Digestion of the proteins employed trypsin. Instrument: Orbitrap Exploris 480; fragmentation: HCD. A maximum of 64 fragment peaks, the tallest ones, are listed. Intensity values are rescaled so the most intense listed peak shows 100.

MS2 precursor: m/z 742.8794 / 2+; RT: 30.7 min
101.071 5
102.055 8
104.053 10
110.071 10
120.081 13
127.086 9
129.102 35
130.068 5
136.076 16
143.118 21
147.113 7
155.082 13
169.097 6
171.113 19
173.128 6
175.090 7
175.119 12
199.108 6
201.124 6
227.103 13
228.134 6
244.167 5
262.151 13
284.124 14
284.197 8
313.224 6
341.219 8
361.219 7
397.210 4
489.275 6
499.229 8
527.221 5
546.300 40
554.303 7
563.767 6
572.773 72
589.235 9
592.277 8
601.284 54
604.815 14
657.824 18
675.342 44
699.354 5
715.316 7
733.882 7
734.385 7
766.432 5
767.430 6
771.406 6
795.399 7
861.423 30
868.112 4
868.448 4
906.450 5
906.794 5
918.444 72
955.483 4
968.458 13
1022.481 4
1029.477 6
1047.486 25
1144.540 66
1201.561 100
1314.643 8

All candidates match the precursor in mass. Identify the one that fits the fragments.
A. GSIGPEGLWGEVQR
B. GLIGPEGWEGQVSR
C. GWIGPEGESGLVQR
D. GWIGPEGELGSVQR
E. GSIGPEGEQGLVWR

(B)

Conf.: near certain, 99%
Assignments: y1 = 175.119 | y2 = 262.151 | y3 = 361.219 | y4 = 489.275 | y5 = 546.300 | y6 = 675.342 | y7 = 861.423 | y8 = 918.444 | y9 = 1047.486 | y10 = 1144.540 | y10(2+) = 572.773 | y11 = 1201.561 | y11(2+) = 601.284 | y12 = 1314.643 | y12(2+) = 657.824 | b2 = 171.113 | b3 = 284.197 | b4 = 341.219 | y9-H2O = 1029.477 | y10-H2O(2+) = 563.767 | y11-H2O(2+) = 592.277 | a2 = 143.118 | a4 = 313.224 | int(GP-CO) = 127.086 | int(GP) = 155.082 | int(PE-CO) = 199.108 | int(PE) = 227.103 | int(QV) = 228.134 | int(GPE) = 284.124 | int(IGPE) = 397.210 | Imm-Q = 101.071 | Imm-E = 102.055